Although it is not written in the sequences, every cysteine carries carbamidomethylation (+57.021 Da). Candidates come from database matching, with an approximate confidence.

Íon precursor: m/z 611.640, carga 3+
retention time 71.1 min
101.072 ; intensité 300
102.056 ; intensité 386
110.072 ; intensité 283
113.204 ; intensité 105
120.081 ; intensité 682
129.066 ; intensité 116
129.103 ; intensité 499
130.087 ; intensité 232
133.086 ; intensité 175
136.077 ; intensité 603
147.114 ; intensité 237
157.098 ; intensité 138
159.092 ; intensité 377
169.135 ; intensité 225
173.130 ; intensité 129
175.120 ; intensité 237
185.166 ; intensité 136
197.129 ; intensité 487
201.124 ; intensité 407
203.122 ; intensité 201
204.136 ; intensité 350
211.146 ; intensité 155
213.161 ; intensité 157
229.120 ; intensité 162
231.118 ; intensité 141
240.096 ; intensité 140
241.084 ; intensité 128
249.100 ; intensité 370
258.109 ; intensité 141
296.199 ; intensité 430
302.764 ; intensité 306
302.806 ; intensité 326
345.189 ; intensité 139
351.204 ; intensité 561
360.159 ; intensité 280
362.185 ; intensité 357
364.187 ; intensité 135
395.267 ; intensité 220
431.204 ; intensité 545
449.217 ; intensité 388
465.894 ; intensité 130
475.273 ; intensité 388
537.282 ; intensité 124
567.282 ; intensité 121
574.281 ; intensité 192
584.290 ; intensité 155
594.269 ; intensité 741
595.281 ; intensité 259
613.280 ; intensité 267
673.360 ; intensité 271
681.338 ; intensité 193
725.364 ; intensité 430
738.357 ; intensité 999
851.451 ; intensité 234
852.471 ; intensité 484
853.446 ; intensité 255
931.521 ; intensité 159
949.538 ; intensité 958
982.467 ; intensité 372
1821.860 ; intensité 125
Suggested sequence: (pyro)-QHLSYLQEIGSGWFGK, firm, 99%
Modified residues: cyclisation to pyroglutamate on the N-terminus | Molecular formula: C86H121N21O24 | Calculated mass: 1831.8893 Da | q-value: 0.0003
Peak annotations:
101.072 ; intensité 300 [imm Q]
102.056 ; intensité 386 [imm E]
110.072 ; intensité 283 [imm H]
113.204 ; intensité 105 [n/a]
120.081 ; intensité 682 [imm F]
129.066 ; intensité 116 [n/a]
129.103 ; intensité 499 [y1-H2O]
130.087 ; intensité 232 [y1-NH3]
133.086 ; intensité 175 [n/a]
136.077 ; intensité 603 [imm Y]
147.114 ; intensité 237 [y1]
157.098 ; intensité 138 [n/a]
159.092 ; intensité 377 [imm W]
169.135 ; intensité 225 [n/a]
173.130 ; intensité 129 [int. LS-CO]
175.120 ; intensité 237 [n/a]
185.166 ; intensité 136 [n/a]
197.129 ; intensité 487 [n/a]
201.124 ; intensité 407 [int. LS]
203.122 ; intensité 201 [n/a]
204.136 ; intensité 350 [y2]
211.146 ; intensité 155 [n/a]
213.161 ; intensité 157 [n/a]
229.120 ; intensité 162 [n/a]
231.118 ; intensité 141 [n/a]
240.096 ; intensité 140 [n/a]
241.084 ; intensité 128 [n/a]
249.100 ; intensité 370 [b2]
258.109 ; intensité 141 [int. QE]
296.199 ; intensité 430 [n/a]
302.764 ; intensité 306 [n/a]
302.806 ; intensité 326 [n/a]
345.189 ; intensité 139 [n/a]
351.204 ; intensité 561 [y3]
360.159 ; intensité 280 [n/a]
362.185 ; intensité 357 [b3]
364.187 ; intensité 135 [int. LSY]
395.267 ; intensité 220 [n/a]
431.204 ; intensité 545 [b4-H2O]
449.217 ; intensité 388 [b4]
465.894 ; intensité 130 [n/a]
475.273 ; intensité 388 [n/a]
537.282 ; intensité 124 [y4]
567.282 ; intensité 121 [n/a]
574.281 ; intensité 192 [n/a]
584.290 ; intensité 155 [n/a]
594.269 ; intensité 741 [b5-H2O]
595.281 ; intensité 259 [n/a]
613.280 ; intensité 267 [n/a]
673.360 ; intensité 271 [n/a]
681.338 ; intensité 193 [y6]
725.364 ; intensité 430 [b6]
738.357 ; intensité 999 [y7]
851.451 ; intensité 234 [y8]
852.471 ; intensité 484 [n/a]
853.446 ; intensité 255 [n/a]
931.521 ; intensité 159 [n/a]
949.538 ; intensité 958 [n/a]
982.467 ; intensité 372 [b8]
1821.860 ; intensité 125 [n/a]

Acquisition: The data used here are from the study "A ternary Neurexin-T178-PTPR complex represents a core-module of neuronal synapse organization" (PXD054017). The study's record names Mus musculus and Rattus norvegicus. Protease for the digest: trypsin. Fragmented using HCD.